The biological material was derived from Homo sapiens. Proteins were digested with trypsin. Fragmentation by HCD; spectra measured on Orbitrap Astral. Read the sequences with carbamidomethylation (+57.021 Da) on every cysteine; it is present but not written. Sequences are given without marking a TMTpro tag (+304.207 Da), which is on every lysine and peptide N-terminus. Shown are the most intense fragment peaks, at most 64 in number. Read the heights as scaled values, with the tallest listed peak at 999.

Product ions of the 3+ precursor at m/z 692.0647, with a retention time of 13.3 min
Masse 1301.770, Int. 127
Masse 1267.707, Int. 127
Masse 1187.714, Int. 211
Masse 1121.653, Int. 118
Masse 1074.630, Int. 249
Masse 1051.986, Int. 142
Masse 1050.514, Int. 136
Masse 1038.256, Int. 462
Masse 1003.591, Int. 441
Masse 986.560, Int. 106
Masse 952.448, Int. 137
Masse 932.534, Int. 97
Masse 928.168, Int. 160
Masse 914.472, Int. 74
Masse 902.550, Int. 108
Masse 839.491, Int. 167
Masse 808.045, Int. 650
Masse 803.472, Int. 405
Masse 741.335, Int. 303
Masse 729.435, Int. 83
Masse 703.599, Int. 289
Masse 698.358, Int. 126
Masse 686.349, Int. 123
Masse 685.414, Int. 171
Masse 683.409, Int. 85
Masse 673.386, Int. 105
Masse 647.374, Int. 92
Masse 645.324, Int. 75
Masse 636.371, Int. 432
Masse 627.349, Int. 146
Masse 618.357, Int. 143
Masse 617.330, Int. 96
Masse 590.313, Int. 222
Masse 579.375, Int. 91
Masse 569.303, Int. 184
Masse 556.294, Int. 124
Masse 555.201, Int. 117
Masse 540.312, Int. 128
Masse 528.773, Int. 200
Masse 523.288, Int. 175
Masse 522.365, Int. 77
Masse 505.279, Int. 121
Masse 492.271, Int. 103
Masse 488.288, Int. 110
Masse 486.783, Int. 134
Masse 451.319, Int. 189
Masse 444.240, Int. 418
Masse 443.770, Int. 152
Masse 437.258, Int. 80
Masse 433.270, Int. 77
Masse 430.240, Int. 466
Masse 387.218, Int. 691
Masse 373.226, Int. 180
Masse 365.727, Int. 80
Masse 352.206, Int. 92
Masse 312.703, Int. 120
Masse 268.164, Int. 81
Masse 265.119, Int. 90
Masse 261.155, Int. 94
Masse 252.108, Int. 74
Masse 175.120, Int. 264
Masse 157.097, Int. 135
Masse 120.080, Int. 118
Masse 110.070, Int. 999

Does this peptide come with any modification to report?
No modification to report.

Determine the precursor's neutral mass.
2073.172 Da. Working: subtract the proton mass 1.00728 from the m/z, then multiply by 3.

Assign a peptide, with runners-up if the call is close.
MSLHNLATVFGPTLLR (near certain, 99%)

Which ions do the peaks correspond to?
y_1 175.120; y_7 803.472; y_8 902.550; y_9 1003.591; y_10 1074.630; y_11 1187.714; y_12 1301.770; b_2 523.288; b_3 636.371; b_4++ 387.218; b_5++ 444.240; y_9-NH3 986.560; b_2-H2O 505.279; b_3-H2O 618.357; b_6-NH3++ 492.271; b_9-H2O++ 627.349; internal-HN 252.108; imm(H) 110.070; imm(F) 120.080

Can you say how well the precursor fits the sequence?
Against the calculated m/z of 692.0649, the error is -0.3 ppm.